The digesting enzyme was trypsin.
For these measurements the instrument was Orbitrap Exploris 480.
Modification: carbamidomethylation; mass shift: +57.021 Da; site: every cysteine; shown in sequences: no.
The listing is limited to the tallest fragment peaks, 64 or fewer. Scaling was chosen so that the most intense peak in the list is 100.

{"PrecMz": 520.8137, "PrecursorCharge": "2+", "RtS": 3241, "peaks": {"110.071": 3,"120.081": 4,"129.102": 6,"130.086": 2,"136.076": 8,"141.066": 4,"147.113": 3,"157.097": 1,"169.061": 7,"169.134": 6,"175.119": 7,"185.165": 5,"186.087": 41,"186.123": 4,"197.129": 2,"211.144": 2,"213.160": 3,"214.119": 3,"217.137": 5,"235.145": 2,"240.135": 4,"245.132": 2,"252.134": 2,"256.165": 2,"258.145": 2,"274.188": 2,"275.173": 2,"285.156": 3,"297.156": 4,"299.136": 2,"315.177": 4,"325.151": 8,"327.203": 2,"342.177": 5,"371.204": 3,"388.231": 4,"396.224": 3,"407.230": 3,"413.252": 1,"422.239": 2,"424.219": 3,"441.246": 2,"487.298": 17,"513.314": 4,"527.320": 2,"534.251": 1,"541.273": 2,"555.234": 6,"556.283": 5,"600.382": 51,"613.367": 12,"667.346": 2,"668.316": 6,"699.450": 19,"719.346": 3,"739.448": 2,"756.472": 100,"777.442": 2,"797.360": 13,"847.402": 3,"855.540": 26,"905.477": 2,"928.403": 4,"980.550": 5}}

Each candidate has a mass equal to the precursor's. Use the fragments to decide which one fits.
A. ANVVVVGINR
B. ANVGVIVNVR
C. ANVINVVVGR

B
How many b and y ions match? 5 for A, 12 for B and 5 for C.

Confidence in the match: near certain
Assignments:
129.10 internal VG-CO
157.10 internal VG
169.06 b2-NH3
175.12 y1
185.17 internal VI-CO
186.09 b2
186.12 internal NV-CO
213.16 internal VI
214.12 internal NV
256.17 internal VGV
274.19 y2
285.16 b3
325.15 b4-NH3
327.20 internal IVN
342.18 b4
371.20 y3-NH3
388.23 y3
413.25 a5
424.22 b5-NH3
441.25 b5
487.30 y4
600.38 y5
699.45 y6
739.45 y7-NH3
756.47 y7
855.54 y8